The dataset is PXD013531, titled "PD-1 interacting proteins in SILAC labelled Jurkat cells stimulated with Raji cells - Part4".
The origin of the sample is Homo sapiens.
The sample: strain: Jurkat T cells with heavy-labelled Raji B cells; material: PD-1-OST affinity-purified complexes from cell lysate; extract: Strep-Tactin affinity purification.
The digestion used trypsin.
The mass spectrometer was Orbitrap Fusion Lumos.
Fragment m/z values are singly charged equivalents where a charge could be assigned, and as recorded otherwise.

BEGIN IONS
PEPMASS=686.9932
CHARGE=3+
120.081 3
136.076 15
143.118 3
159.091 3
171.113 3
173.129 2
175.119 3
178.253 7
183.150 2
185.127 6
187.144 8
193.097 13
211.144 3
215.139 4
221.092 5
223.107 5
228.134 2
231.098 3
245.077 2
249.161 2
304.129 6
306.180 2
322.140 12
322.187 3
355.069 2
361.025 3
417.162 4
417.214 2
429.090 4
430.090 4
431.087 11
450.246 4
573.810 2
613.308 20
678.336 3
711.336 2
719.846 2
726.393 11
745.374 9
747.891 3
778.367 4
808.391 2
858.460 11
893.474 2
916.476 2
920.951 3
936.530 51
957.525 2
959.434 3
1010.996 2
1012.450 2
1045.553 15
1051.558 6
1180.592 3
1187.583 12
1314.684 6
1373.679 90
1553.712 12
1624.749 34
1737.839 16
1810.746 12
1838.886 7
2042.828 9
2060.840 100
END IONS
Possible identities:
  GYTLADEEEDPLIYQHR(+10.01), probability 0.99
Molecular formula: C84[13C]6H133N19[15N]4O32 | Calculated mass: 2057.9570 Da | Intensity explained: 38% | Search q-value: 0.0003 | Protein's organism: Homo sapiens | Precursor neutral mass: 2057.958 Da | Order not fixed by the main ion series: G1-Y2, P11-L12
Marked peaks:
136.08 → immonium Y
185.13 → y1
193.10 → a2
221.09 → b2
304.13 → b3-H2O
322.14 → b3
322.19 → y2
417.21 → b4-H2O
450.25 → y3
613.31 → y4
711.34 → y11-NH3²⁺
719.85 → y11²⁺
726.39 → y5
936.53 → y7
1051.56 → y8
1180.59 → y9
1553.71 → y12
1624.75 → y13
1737.84 → y14
1838.89 → y15